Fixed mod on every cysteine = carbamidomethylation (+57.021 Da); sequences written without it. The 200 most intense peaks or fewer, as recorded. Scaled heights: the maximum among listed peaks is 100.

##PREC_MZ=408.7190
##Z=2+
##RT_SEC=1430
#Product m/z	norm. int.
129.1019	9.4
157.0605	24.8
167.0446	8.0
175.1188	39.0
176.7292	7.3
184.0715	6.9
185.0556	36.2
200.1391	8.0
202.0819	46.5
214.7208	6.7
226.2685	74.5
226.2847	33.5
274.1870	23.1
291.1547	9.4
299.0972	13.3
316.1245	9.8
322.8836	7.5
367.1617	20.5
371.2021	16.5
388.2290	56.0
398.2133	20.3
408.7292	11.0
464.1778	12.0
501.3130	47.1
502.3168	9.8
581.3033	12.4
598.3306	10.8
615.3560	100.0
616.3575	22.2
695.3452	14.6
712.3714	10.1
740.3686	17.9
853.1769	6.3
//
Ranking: {"SNNINVR": 0.99}
Formula: C32H57N13O12 | Calculated monoisotopic mass: 815.4250 Da | Protein match: DNA-directed RNA polymerase subunit (rpoC1, A0A218N8D6) | Taxon: Chlamydomonas reinhardtii
Peak assignments:
175.1188 → y1
184.0715 → b2-H2O
185.0556 → b2-NH3
202.0819 → b2
274.1870 → y2
299.0972 → b3-NH3
316.1245 → b3
371.2021 → y3-NH3
388.2290 → y3
501.3130 → y4
502.3168 → y4+i
598.3306 → y5-NH3
615.3560 → y5
616.3575 → y5+i
712.3714 → y6-NH3

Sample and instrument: Organisms in this study: Synechocystis sp. PCC 6803 and Chlamydomonas reinhardtii. Experimental condition: extract: co-immunoprecipitation eluate, in-gel trypsin digest. Digestion: trypsin. MS/MS fragmentation: HCD.